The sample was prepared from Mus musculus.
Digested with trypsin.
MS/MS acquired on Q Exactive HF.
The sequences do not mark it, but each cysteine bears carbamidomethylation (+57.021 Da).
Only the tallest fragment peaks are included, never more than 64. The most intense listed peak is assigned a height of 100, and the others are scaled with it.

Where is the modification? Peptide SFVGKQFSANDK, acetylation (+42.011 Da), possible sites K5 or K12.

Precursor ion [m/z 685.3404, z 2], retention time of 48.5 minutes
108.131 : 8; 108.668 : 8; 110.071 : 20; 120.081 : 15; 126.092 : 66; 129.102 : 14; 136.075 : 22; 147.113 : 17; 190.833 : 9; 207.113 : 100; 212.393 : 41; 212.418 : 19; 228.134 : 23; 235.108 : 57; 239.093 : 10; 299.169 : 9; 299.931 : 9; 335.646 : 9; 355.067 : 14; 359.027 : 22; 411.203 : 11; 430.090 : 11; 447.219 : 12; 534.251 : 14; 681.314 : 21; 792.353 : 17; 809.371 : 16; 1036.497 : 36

When tested against y_1 at 147.113, y_6 at 681.314 and y_7 at 809.371, the placement at K5 holds and the placement at K12 does not. The residue carrying it is K5: SFVGK(+42.01)QFSANDK.

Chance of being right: 0.99
Fragment matches:
147.113  y_1
447.219  y_4
534.251  y_5
681.314  y_6
809.371  y_7
1036.497  y_9
235.108  b_2
129.102  y_1-H2O
792.353  y_7-NH3
207.113  a_2
228.134  int GK(+42.01)
299.169  int K(+42.01)Q
120.081  imm F
126.092  imm K(ac)-NH3